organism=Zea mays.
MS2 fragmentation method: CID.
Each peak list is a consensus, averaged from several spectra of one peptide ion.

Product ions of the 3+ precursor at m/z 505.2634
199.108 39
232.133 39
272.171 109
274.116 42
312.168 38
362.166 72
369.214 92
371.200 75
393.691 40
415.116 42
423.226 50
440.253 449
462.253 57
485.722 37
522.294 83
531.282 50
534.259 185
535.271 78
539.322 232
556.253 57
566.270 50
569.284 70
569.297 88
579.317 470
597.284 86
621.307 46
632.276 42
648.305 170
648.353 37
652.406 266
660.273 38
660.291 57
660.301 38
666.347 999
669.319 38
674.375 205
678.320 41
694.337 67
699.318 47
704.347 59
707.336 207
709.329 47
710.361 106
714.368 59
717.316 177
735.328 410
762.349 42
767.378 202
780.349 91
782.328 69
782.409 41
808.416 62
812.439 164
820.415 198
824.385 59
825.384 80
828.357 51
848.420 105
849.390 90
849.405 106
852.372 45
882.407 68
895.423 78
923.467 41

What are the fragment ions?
{"y2": 272.171, "b3": 371.200, "y4-NH3": 423.226, "y4": 440.253, "b4": 534.259, "b4+i": 535.271, "y5": 569.297, "b5": 648.305, "y6-H2O": 648.353, "y6": 666.347, "a6": 707.336, "b6-H2O": 717.316, "b6": 735.328, "a7": 820.415, "b7": 848.420}

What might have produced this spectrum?
#1 RVDYNSLPEPAPR (confident, 99%)

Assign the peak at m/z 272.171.
Assignment for m/z 272.171: y2, i.e. the last 2 residues (PR), charge 1+.

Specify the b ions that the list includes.
b3, b4, b5, b6 and b7.